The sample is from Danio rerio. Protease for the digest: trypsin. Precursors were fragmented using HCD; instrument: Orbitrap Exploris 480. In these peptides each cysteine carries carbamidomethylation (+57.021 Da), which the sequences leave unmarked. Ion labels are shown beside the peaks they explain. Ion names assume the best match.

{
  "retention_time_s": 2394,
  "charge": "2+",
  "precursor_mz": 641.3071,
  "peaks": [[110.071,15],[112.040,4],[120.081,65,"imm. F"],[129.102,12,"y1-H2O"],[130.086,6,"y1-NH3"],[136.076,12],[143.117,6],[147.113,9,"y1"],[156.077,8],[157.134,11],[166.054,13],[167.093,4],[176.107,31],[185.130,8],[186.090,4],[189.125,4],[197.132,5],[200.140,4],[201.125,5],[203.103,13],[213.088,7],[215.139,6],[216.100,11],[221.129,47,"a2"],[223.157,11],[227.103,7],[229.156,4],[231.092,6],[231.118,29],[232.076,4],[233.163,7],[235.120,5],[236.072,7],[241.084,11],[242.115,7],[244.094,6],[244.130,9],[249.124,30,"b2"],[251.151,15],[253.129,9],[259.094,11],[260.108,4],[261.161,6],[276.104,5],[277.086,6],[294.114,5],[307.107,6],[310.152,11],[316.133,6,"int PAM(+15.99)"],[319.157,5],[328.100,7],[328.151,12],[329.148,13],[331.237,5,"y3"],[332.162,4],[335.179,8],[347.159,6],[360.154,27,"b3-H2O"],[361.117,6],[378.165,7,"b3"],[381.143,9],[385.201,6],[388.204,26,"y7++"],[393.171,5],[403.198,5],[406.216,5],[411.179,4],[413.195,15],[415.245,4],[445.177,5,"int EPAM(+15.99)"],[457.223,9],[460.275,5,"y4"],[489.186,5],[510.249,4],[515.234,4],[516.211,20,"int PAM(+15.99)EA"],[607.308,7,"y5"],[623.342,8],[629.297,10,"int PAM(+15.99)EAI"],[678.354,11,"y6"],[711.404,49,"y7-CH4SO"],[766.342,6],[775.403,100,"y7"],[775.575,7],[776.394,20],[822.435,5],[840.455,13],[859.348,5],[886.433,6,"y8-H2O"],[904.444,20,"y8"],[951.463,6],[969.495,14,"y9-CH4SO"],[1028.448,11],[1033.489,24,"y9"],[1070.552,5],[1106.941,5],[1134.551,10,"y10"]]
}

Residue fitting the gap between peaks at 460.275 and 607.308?
The two peaks differ by 147.033; this matches methionine (M) with oxidation, residue mass 147.035.

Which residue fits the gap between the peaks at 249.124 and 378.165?
gap=129.041; residue=glutamate (E); residue mass=129.043

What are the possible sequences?
FTEEPAM(+15.99)EAIK (99%)

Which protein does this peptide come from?
Arachidonate 5-lipoxygenase b, tandem duplicate 2 isoform X1 (alox5b.2, A0AC58HBK0), residues 641 to 651.

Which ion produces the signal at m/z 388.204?
Ion y7++ is the peak at m/z 388.204: the last 7 residues (PAMEAIK), charge 2+.

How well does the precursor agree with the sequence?
From the calculated m/z, 641.3052, an error of +3.0 ppm follows.